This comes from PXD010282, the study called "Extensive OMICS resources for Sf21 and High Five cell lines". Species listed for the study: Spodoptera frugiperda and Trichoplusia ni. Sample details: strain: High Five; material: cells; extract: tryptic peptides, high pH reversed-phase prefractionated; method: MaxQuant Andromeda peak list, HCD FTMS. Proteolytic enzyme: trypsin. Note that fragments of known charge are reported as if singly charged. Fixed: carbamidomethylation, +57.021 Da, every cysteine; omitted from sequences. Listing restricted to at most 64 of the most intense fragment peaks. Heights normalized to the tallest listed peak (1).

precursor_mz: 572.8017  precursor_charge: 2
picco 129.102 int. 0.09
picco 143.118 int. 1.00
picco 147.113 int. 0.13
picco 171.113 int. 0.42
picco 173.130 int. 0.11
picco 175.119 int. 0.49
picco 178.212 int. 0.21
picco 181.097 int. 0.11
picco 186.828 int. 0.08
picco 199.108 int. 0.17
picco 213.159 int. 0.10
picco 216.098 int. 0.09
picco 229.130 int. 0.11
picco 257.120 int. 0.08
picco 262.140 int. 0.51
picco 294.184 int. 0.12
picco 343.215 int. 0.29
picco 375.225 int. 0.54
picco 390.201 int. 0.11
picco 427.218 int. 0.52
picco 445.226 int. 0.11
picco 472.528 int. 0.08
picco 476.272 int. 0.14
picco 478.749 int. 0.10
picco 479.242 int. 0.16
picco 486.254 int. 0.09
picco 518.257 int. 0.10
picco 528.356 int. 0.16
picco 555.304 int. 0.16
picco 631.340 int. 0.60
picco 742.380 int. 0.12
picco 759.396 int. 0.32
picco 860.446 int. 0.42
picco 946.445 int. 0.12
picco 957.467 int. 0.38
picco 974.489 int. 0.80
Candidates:
* GINTQLQQDK	very strong, 99%
Calculated monoisotopic mass: 1143.5884 Da | Error: +0.4 ppm | Cleavages seen: 8 of 9 | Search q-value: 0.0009 | Protein's organism: Trichoplusia ni | Order taken from the database: G1-I2
Marked peaks: 147.11 y(1); 262.14 y(2); 390.20 y(3); 518.26 y(4); 631.34 y(5); 759.40 y(6); 860.45 y(7); 974.49 y(8); 171.11 b(2); 129.10 y(1)-18; 742.38 y(6)-17; 957.47 y(8)-17; 478.75 y(8)-18^2; 143.12 a(2); 216.10 NT internal